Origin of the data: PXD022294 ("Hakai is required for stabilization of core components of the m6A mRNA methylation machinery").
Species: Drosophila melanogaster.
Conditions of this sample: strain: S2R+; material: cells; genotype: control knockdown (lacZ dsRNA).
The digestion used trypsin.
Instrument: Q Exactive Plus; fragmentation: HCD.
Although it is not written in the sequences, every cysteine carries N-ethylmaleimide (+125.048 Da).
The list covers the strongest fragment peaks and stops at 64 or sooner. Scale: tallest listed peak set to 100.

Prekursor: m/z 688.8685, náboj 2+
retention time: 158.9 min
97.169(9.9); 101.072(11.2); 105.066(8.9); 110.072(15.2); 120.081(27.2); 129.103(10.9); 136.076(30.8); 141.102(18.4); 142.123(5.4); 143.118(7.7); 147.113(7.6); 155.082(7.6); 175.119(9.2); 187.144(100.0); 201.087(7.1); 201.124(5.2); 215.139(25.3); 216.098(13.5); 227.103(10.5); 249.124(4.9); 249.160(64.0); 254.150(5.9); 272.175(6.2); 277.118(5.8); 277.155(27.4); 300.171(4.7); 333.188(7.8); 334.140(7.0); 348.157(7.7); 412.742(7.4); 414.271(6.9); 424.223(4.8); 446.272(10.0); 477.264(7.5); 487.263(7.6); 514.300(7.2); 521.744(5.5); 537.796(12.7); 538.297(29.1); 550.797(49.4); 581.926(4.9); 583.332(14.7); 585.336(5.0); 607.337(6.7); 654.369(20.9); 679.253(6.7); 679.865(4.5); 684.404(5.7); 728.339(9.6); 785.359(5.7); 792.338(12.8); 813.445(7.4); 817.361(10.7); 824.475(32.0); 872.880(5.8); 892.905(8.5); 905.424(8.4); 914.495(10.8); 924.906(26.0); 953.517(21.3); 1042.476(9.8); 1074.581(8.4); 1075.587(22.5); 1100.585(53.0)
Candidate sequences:
* YIFEGLAHLASR 99%
Modified residues: none
Elemental formula: C64H97N17O17
Theoretical neutral mass: 1375.7248 Da
Precursor error: -1.7 ppm
Backbone bonds with an ion: 9 of 11
From protein: Exocyst complex component 4 (Sec8, Q9VNH6)
Protein positions: 859-870
Organism: Drosophila melanogaster
Residues the ladder does not order: G5-L6, A10-S11
Labelled peaks:
- 110.072: imm(H)
- 120.081: imm(F)
- 136.076: imm(Y)
- 175.119: y1
- 249.124: internal-FE-28
- 249.160: a2
- 277.118: internal-FE
- 277.155: b2
- 333.188: y3
- 334.140: internal-FEG
- 412.742: y8^2
- 424.223: b3
- 446.272: y4
- 477.264: y9^2
- 550.797: y10^2
- 583.332: y5
- 607.337: y11^2
- 654.369: y6
- 679.865: parent-18^2
- 824.475: y8
- 953.517: y9
- 1100.585: y10
Probable second peptide in the scan: AEFLTEVAPEIR/2 at m/z 687.87, with b2 201.087, b3 348.157, y4 514.300, y5 585.336, y6 684.404, y7 813.445, y8 914.495